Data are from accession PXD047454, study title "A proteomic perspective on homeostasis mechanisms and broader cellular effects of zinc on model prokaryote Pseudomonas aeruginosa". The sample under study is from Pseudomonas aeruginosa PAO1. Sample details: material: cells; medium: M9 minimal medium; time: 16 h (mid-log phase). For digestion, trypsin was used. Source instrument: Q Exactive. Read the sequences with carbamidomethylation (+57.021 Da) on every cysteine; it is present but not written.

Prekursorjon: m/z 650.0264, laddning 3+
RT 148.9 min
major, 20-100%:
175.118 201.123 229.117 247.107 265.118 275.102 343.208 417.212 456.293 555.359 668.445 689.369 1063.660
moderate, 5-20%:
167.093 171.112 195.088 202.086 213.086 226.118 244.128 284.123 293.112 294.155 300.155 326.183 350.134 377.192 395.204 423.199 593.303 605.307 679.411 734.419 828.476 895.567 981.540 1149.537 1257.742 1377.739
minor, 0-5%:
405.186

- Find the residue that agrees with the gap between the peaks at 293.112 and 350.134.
  The peaks are 57.022 apart, matching glycine (G) with residue mass 57.021.

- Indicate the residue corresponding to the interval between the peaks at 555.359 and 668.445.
  Gap of 113.086 observed, consistent with residue mass 113.084 for leucine or isoleucine (L/I).

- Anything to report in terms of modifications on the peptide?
  No, there is none to report.

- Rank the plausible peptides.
  EYGIEVGHPANLLVLPAR
Match confidence: 0.99

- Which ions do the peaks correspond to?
  y1 175.12
y3 343.21
y4 456.29
y5 555.36
y6 668.45
y8 895.57
y10 1063.66
y12 1257.74
y16++ 828.48
b2 293.11
b3 350.13
y3-NH3 326.18
y14-H2O++ 734.42
b2-H2O 275.10
b11-H2O 1149.54
a2 265.12
internal GH-CO 167.09
internal GI 171.11
internal GH 195.09
internal EV-CO 201.12
internal EV 229.12
internal VGH 294.16
internal GIE 300.16
internal EVGH 423.20

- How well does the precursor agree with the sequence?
  theoretical_mz=650.0265; error=-0.2 ppm.

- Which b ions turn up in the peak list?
  b2 and b3.

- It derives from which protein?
  Cytosine deaminase (codA, Q9I680), residues 360 to 377.